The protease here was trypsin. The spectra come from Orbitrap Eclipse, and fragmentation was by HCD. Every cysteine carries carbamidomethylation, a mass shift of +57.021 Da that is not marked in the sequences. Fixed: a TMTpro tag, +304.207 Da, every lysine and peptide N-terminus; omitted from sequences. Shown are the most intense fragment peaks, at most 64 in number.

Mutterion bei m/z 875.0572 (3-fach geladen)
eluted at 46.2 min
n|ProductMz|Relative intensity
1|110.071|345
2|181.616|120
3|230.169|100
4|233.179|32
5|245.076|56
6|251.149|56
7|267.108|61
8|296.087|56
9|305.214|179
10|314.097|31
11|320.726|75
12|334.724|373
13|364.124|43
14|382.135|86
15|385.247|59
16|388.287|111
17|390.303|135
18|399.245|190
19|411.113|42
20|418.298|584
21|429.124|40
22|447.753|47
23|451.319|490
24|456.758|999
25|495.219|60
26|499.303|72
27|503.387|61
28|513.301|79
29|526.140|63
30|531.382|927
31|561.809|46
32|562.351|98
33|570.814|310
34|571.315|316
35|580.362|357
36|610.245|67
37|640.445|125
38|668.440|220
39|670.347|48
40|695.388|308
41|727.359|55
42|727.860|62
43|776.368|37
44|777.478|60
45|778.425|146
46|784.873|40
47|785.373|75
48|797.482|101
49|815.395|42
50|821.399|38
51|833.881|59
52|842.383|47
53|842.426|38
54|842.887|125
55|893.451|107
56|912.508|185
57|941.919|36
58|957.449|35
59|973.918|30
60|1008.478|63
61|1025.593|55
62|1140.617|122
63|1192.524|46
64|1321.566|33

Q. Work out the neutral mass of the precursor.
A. 2622.150 Da, i.e. (m/z − 1.00728) × 3.

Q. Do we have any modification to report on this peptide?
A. Yes. To be listed: phosphorylation on S9 and oxidation on M13.

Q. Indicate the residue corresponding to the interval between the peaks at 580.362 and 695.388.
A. The residue mass of aspartate (D) is 115.027, which matches the gap of 115.026.

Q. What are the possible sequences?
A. LLHEDLDES[Phospho]DDDM[Oxidation]DEK (0.99)

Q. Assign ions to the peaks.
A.
451.319	y1+
580.362	y2+
695.388	y3+
842.426	y4+
957.449	y5+
418.298	b1+
531.382	b2+
668.440	b3+
334.724	b3++
797.482	b4+
399.245	b4++
912.508	b5+
456.758	b5++
1025.593	b6+
513.301	b6++
1140.617	b7+
570.814	b7++
562.351	y2-H2O+
778.425	y4-CH4SO+
893.451	y5-CH4SO+
1008.478	y6-CH4SO+
447.753	b5-H2O++
561.809	b7-H2O++
727.359	b10-H3PO4++
784.873	b11-H3PO4++
842.383	b12-H3PO4++
390.303	a1+
503.387	a2+
640.445	a3+
245.076	internal ED
251.149	internal LH
267.108	internal HE
364.124	internal HED-H2O
382.135	internal HED
495.219	internal LHED
110.071	immonium H
305.214	intact tag
571.315	b7++ iso1
727.860	b10-H3PO4++ iso1
785.373	b11-H3PO4++ iso1

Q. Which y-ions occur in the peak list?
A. y1, y2, y3, y4 and y5.